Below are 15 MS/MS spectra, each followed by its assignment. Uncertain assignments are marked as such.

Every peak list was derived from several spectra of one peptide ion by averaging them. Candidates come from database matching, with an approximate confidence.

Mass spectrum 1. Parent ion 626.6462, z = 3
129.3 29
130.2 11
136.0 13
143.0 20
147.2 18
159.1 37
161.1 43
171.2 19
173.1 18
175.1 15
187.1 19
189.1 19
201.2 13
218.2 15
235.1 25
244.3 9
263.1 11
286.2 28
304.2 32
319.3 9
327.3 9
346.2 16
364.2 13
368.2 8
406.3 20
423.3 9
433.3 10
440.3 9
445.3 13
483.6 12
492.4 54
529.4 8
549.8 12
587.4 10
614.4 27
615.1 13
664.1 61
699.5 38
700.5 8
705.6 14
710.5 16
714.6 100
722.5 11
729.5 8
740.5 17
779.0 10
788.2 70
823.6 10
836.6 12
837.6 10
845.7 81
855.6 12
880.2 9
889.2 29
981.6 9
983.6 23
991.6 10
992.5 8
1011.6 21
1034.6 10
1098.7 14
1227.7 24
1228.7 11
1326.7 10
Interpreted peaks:
* 147.2 = y1 +K
* 218.2 = y2 +A
* 319.3 = y3 +T
* 406.3 = y4 +S
* 699.5 = y7 +PPV
* 855.6 = y8 +R
* 983.6 = y9 +Q
* 492.4 = y9^2
* 1098.7 = y10 +D
* 549.8 = y10^2
* 1227.7 = y11 +E
* 614.4 = y11^2
* 1326.7 = y12 +V
* 664.1 = y12^2
* 714.6 = y13^2 +T
* 788.2 = y14^2 +F
* 845.7 = y15^2 +D
* 889.2 = y16^2 +S
* 189.1 = b2 +TS
* 304.2 = b3 +D
* 201.2 = y2-NH3
* 705.6 = y13-H2O^2
* 779.0 = y14-H2O^2
* 836.6 = y15-H2O^2
* 171.2 = b2-H2O
* 433.3 = b4-H2O
* 161.1 = a2
* 423.3 = a4
* 286.2 = b3-H2O or y8^3
* 700.5 = y7 13C
* 1228.7 = y11 13C
Best candidate: TSDFTVEDQRPPVSTAK (confidence 0.99)
Order not shown by the fragments: P11-V13

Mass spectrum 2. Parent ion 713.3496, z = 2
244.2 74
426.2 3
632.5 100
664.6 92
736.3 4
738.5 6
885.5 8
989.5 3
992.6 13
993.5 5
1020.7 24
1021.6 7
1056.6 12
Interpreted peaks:
* 244.2 = y2 +PK
* 989.5 = y10
* 426.2 = y4-NH3
* 738.5 = b8-H3PO4
* 885.5 = b9-H3PO4
* 664.6 = p-H3PO4^2
Best candidate: RLS[Phospho]LGGATM[Oxidation]QAPK (confidence 0.70); alternatively RLSLGGAT[Phospho]M[Oxidation]QAPK (confidence 0.15)

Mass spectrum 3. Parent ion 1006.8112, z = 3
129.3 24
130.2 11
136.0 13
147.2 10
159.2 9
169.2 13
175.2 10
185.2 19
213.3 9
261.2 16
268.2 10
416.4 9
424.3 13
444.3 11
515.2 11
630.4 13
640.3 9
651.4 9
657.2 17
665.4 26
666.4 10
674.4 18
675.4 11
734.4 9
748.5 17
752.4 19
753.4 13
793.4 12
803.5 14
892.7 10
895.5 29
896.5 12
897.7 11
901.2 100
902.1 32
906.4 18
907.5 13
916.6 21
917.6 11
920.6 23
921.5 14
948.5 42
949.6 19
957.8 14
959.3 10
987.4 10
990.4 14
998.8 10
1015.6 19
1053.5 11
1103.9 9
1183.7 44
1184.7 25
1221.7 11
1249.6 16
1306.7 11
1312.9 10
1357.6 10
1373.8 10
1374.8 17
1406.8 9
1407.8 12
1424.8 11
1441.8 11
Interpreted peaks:
* 147.2 = y1 +K
* 261.2 = y2 +N
* 424.3 = y3 +Y
* 674.4 = y5 +SY
* 803.5 = y6 +E
* 916.6 = y7 +I
* 1015.6 = y8 +V
* 1183.7 = y10 +PA
* 1441.8 = y12 +EE
* 959.3 = y16^2
* 665.4 = b5
* 752.4 = b6 +S
* 948.5 = b8 +PV
* 1249.6 = b11 +GPF
* 1306.7 = b12 +G
* 1407.8 = b13 +T
* 1424.8 = y12-NH3
* 1221.7 = a11
* 129.3 = a1 or y1-H2O
* 666.4 = b5 13C
* 675.4 = y5 13C
* 917.6 = y7 13C
* 949.6 = b8 13C
* 1184.7 = y10 13C
Best candidate: RFDMDSPVGPFGTK[Acetyl]EEPAVIESYYNK (confidence 0.99)
Order not shown by the fragments: R1-D5, P7-V8, G9-P10, P17-A18, S22-Y23

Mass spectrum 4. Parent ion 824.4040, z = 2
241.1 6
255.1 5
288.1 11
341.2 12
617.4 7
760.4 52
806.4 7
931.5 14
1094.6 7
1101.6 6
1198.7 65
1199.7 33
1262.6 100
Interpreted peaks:
* 1094.6 = y12
* 1262.6 = y14 +PA
* 1198.7 = b13-NH3
* 1199.7 = b13-NH3 13C
Best candidate: TANVPAVM[Oxidation]DSAAAASGAK (confidence 0.60)

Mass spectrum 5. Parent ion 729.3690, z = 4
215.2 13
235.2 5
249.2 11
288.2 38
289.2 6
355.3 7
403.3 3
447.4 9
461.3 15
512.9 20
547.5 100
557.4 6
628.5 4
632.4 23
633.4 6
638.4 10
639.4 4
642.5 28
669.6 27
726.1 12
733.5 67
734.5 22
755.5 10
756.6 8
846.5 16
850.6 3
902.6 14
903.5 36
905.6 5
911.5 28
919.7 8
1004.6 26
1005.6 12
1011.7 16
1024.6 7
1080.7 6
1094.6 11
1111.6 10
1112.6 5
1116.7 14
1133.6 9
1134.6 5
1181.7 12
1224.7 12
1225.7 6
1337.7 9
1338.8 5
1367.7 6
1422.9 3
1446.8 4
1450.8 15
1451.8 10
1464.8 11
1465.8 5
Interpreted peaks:
* 288.2 = y2 +LR
* 403.3 = y3 +D
* 632.4 = y5 +DN
* 733.5 = y6 +T
* 846.5 = y7 +I
* 903.5 = y8 +G
* 1004.6 = y9 +T
* 1133.6 = y10 +E
* 1367.7 = y12 +SF
* 1464.8 = y13 +P
* 902.6 = y16^2 +LLL
* 638.4 = b5
* 355.3 = b6^2 +A
* 911.5 = b8 +SD
* 1024.6 = b9 +L
* 512.9 = b9^2
* 1111.6 = b10 +S
* 1224.7 = b11 +L
* 1337.7 = b12 +L
* 669.6 = b12^2
* 1450.8 = b13 +L
* 726.1 = b13^2
* 1116.7 = y10-NH3
* 1446.8 = y13-H2O
* 1094.6 = b10-NH3
* 547.5 = b10-H2O^2
* 633.4 = y5 13C
* 639.4 = b5 13C
* 734.5 = y6 13C
* 1005.6 = y9 13C
* 1112.6 = b10 13C
* 1134.6 = y10 13C
* 1225.7 = b11 13C
* 1338.8 = b12 13C
* 1451.8 = b13 13C
* 1465.8 = y13 13C
Best candidate: RHQTDASDLSLLLPSFETGITDNDLR (confidence 0.99)
Order not shown by the fragments: R1-D5, S7-D8, S15-F16, D22-N23, L25-R26

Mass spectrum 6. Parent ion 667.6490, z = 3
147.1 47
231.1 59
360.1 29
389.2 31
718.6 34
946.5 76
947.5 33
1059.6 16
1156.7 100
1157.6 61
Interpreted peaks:
* 147.1 = y1 +K
* 389.2 = y3 +LE
* 946.5 = y9
* 1059.6 = y10 +I
* 1156.7 = y11 +P
* 718.6 = y14^2 +AAH
* 231.1 = b2 +TE
* 947.5 = y9 13C
* 1157.6 = y11 13C
Best candidate: TES[Phospho]PAAAHPIGQGSLDLEK (confidence 0.90)
Order not shown by the fragments: T1-E2, S3-A5, A6-H8, G11-D16, L17-E18

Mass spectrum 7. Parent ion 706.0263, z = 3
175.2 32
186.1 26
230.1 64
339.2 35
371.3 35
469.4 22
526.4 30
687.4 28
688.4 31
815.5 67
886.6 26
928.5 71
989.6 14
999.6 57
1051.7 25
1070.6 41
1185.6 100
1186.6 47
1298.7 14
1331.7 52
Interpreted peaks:
* 886.6 = y8
* 230.1 = b2 +TQ
Best candidate: TQPAYHGIAQYC[Carbamidomethyl]GIPQLAK (confidence 0.60)

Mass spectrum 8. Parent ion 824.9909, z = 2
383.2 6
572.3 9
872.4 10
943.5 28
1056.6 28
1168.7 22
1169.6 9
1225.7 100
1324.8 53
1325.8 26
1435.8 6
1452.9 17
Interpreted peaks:
* 1168.7 = y11
* 1225.7 = y12 +G
* 1324.8 = y13 +V
* 1452.9 = y14 +Q
* 383.2 = y3-H2O
* 1435.8 = y14-NH3
* 1169.6 = y11 13C
* 1325.8 = y13 13C
Best candidate: VPQVGLIAANDGIILR (confidence 0.90)
Order not shown by the fragments: V1-P2, L6-R16

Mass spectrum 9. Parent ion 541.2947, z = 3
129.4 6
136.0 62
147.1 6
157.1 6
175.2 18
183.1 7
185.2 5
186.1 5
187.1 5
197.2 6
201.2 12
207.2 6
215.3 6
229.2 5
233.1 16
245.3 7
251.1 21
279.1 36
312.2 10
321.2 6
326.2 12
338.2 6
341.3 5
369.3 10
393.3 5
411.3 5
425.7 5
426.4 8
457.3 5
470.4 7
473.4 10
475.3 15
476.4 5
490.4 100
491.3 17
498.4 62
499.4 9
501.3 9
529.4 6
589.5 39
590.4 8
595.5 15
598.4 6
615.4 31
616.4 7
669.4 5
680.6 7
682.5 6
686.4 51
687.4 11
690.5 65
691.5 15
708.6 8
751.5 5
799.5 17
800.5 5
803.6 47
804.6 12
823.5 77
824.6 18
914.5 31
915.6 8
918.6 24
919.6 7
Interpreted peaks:
* 175.2 = y1 +R
* 338.2 = y2 +Y
* 501.3 = y3 +Y
* 251.1 = y3^2
* 615.4 = y4 +N
* 686.4 = y5 +A
* 799.5 = y6 +I
* 914.5 = y7 +D
* 369.3 = b3 +RLV
* 185.2 = b3^2
* 498.4 = b4 +E
* 595.5 = b5 +P
* 708.6 = b6 +L
* 823.5 = b7 +D
* 157.1 = y1-H2O
* 321.2 = y2-NH3
* 598.4 = y4-NH3
* 669.4 = y5-NH3
* 690.5 = b6-H2O
* 918.6 = b8-H2O
* 341.3 = a3
* 499.4 = b4 13C
* 616.4 = y4 13C
* 687.4 = y5 13C
* 691.5 = b6-H2O 13C
* 800.5 = y6 13C
* 824.6 = b7 13C
* 915.6 = y7 13C
Best candidate: RLVEPLDIANYYR (confidence 0.99)
Order not shown by the fragments: R1-V3

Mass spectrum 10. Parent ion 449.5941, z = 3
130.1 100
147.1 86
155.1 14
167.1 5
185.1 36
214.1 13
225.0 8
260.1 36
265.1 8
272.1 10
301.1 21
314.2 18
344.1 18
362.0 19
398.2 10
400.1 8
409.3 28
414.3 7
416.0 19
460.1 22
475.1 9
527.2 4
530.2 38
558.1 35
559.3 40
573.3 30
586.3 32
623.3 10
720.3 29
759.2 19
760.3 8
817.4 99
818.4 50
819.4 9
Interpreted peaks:
* 147.1 = y1 +K
* 260.1 = y2 +L
* 573.3 = y5 +VDV
* 720.3 = y6 +F
* 817.4 = y7 +P
* 409.3 = y7^2
* 559.3 = y10^2 +DGK
* 623.3 = y11^2 +K
* 416.0 = y11^3
* 530.2 = b5
* 314.2 = b6^2 +P
* 130.1 = y1-NH3
* 400.1 = y7-H2O^2
* 818.4 = y7 13C
Best candidate: TKDGKPFVDVLK (confidence 0.99)
Order not shown by the fragments: D3-K5, V8-V10

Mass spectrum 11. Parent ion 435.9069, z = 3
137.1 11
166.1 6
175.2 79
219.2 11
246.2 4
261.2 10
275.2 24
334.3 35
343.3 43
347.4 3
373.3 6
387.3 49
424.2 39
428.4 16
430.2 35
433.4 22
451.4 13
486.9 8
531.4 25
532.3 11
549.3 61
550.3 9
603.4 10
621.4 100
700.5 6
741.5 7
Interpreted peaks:
* 175.2 = y1 +R
* 387.3 = y3 +VL
* 621.4 = y5 +SF
* 433.4 = b3 +RYI
* 343.3 = b5^2 +DH
* 603.4 = y5-H2O
* 741.5 = y6-NH3
* 428.4 = y7-H2O^2
* 531.4 = b4-NH3
* 451.4 = b7-H2O^2
* 430.2 = p-H2O^3
* 532.3 = b4-NH3 13C
Best candidate: RYIDHSFVLR (confidence 0.90)
Order not shown by the fragments: R1-I3, D4-H5, S6-F7, V8-L9

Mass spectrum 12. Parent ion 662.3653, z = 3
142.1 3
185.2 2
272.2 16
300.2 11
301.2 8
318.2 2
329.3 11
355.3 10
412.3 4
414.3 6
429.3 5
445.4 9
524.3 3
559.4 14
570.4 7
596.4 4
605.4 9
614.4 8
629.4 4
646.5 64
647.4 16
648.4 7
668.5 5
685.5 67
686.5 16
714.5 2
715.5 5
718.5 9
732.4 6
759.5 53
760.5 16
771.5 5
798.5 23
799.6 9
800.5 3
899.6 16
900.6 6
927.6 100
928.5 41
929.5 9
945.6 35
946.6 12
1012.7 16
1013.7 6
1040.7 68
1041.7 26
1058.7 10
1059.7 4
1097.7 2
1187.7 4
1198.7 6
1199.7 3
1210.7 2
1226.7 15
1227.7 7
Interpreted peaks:
* 445.4 = y4
* 559.4 = y5 +N
* 646.5 = y6 +S
* 759.5 = y7 +I
* 945.6 = y8 +W
* 1058.7 = y9 +L
* 1187.7 = y10 +E
* 355.3 = b3 +RVV
* 570.4 = b5 +SQ
* 685.5 = b6 +D
* 798.5 = b7 +L
* 927.6 = b8 +E
* 1040.7 = b9 +L
* 1226.7 = b10 +W
* 329.3 = y3-NH3
* 629.4 = y6-NH3
* 668.5 = b6-NH3
* 899.6 = a8
* 1012.7 = a9
* 647.4 = y6 13C
* 686.5 = b6 13C
* 760.5 = y7 13C
* 799.6 = b7 13C
* 928.5 = b8 13C
* 946.6 = y8 13C
* 1041.7 = b9 13C
* 1059.7 = y9 13C
* 1227.7 = b10 13C
Best candidate: RVVSQDLELWISNVQAK (confidence 0.99)
Order not shown by the fragments: R1-V3, S4-Q5, V14-K17

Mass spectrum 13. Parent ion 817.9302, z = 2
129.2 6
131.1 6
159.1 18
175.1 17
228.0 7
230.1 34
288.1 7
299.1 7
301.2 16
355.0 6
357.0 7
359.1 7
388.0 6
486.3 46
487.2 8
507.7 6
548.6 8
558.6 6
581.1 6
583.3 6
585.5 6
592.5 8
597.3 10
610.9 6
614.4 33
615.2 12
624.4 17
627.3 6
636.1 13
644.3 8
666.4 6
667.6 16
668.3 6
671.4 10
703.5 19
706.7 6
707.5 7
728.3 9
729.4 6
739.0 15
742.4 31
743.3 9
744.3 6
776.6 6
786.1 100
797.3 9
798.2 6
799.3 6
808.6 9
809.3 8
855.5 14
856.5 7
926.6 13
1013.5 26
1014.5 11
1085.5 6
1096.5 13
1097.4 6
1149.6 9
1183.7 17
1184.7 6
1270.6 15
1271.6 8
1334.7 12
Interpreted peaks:
* 175.1 = y1 +R
* 288.1 = y2 +I
* 486.3 = y4 +PT
* 614.4 = y5 +Q
* 742.4 = y6 +K
* 855.5 = y7 +L
* 926.6 = y8 +A
* 1013.5 = y9 +S
* 624.4 = y11^2 +SM[Oxidation]
* 1334.7 = y12 +S
* 703.5 = y13^2 +A
* 739.0 = y14^2 +A
* 159.1 = b2 +SA
* 230.1 = b3 +A
* 301.2 = b4 +A
* 388.0 = b5 +S
* 1149.6 = b12
* 597.3 = y5-NH3
* 131.1 = a2
* 487.2 = y4 13C
* 615.2 = y5 13C
* 743.3 = y6 13C
* 856.5 = y7 13C
* 1014.5 = y9 13C
Best candidate: SAAASSM[Oxidation]SALKQPTIR (confidence 0.99)
Order not shown by the fragments: S1-A2, S6-M7, P13-T14

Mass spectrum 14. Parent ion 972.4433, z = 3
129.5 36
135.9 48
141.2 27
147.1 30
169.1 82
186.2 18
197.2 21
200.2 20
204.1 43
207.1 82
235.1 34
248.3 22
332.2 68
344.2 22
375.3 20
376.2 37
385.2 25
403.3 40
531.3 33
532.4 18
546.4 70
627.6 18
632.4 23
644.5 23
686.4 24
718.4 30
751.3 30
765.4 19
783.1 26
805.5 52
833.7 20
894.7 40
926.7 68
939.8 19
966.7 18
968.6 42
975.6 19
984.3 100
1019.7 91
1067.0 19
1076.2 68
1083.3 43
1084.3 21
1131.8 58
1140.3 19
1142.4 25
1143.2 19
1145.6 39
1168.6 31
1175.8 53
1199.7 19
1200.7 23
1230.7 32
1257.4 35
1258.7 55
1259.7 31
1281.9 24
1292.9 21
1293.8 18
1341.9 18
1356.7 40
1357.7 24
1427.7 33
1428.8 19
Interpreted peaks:
* 147.1 = y1 +K
* 204.1 = y2 +G
* 376.2 = y4 +GD
* 546.4 = y6 +GL
* 718.4 = y8 +GD
* 805.5 = y9 +S
* 968.6 = y10 +Y
* 1168.6 = y12 +SL
* 1427.7 = y15 +AGM
* 783.1 = y16^2 +H
* 833.7 = y17^2 +T
* 926.7 = y19^2 +GE
* 984.3 = y20^2 +N[Deamidated]
* 1019.7 = y21^2 +A
* 1076.2 = y22^2 +L
* 1140.3 = y23^2 +Q
* 1175.8 = y24^2 +A
* 1257.4 = y25^2 +Y
* 1292.9 = y26^2 +A
* 894.7 = y27^3 +P
* 235.1 = b2 +SF
* 332.2 = b3 +P
* 403.3 = b4 +A
* 765.4 = b7 +YAQ
* 186.2 = y2-H2O
* 1067.0 = y22-H2O^2
* 385.2 = b4-H2O
* 207.1 = a2
* 1356.7 = y14 or b27^2
* 966.7 = p-H2O^3
* 135.9 = imm(Y)
* 1428.8 = y15 13C
Best candidate: SFPAYAQLAN[Deamidated]GETHAGMSLYSGDGLGDGK (confidence 0.99)
Order not shown by the fragments: S1-F2, G11-E12, A15-M17, S18-L19, G22-D23, G24-L25, G26-D27

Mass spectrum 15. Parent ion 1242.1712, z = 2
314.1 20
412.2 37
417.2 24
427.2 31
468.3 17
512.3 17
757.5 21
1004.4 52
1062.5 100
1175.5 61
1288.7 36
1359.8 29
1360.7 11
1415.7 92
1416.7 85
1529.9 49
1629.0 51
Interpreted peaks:
* 417.2 = y3 +IER
* 1004.4 = y9
* 1415.7 = y14
* 757.5 = b8
* 1416.7 = y14 13C
Best candidate: TAALLEASVVIGAIIGGGTDEQIER (confidence 0.60)

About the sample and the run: Biological source: Zea mays. Precursors were fragmented using HCD. Fragment m/z values are accurate only to about 0.5.